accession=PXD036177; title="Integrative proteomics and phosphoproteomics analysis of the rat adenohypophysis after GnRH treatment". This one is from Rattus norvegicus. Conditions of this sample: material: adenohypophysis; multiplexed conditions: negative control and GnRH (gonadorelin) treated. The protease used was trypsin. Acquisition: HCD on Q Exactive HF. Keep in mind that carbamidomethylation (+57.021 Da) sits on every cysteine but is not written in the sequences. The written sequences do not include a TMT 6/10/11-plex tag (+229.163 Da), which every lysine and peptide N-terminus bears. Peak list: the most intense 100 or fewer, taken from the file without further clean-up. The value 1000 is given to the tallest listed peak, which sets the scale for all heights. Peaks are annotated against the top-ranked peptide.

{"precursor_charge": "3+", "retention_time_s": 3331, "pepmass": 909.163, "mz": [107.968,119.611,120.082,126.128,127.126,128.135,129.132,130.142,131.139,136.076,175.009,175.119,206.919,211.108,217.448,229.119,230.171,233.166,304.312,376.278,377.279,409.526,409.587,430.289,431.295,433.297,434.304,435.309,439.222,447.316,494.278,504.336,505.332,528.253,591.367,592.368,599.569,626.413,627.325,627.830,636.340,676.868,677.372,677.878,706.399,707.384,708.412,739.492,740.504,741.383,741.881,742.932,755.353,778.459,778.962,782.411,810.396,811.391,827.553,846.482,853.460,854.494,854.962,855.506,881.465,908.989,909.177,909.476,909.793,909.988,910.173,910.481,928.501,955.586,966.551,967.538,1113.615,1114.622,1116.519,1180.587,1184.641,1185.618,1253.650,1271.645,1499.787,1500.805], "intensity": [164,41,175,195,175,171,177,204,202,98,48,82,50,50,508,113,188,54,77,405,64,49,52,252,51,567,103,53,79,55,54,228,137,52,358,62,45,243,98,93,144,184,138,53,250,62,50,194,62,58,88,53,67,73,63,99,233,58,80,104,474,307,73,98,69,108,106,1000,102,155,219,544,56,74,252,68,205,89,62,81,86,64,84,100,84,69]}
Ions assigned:
y1 +K	376.278
y2 +G	433.297
y3 +A	504.336
y4 +S	591.367
y5 +D	706.399
y6 +F	853.460
y7 +I	966.551
y8 +F	1113.615
b2 +TV	430.289
b4 +PV	626.413
b5 +L	739.492
b9	1184.641
b12 +SVE	1499.787
b10-H2O	1253.650
internal LD	229.119
imm F	120.082
whole tag	230.171
reporter ion	126.128
reporter ion	127.126
reporter ion	128.135
reporter ion	129.132
reporter ion	130.142
reporter ion	131.139
y1 13C	377.279
b2 13C	431.295
y2 13C	434.304
y2 13C2	435.309
y4 13C	592.368
y8 13C	1114.622
Putative peptide: TVPVLDTNDSVELFIFDSAGK [very strong, 99%]
Modifications: only the fixed ones | Theoretical neutral mass: 2724.4628 Da | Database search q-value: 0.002 | Source protein: Intraflagellar transport 27 (Ift27, A0A8I5ZYK4) | Taxon: Rattus norvegicus | Stretches of unproven order: T1-V2, P3-V4, D6-D9, S10-E12